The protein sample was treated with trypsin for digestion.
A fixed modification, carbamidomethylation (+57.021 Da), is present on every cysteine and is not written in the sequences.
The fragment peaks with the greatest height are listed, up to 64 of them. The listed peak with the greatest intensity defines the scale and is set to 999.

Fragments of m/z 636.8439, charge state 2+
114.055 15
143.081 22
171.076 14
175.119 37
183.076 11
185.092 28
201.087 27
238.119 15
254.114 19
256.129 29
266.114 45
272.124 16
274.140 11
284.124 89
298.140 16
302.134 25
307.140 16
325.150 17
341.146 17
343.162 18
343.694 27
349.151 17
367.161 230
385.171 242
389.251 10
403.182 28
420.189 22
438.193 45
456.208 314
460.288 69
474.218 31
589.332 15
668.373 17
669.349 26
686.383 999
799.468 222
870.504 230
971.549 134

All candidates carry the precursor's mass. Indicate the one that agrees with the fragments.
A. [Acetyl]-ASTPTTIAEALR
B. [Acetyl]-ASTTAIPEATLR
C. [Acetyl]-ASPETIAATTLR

B.

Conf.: almost certain
What each peak is:
114.055,b1
175.119,y1
183.076,b2-18
201.087,b2
274.140,a3
284.124,b3-18
298.140,int PEA
302.134,b3
343.694,y6^2
385.171,b4-18
389.251,y3
403.182,b4
456.208,b5-18
460.288,y4
474.218,b5
589.332,y5
668.373,y6-18
686.383,y6
799.468,y7
870.504,y8
971.549,y9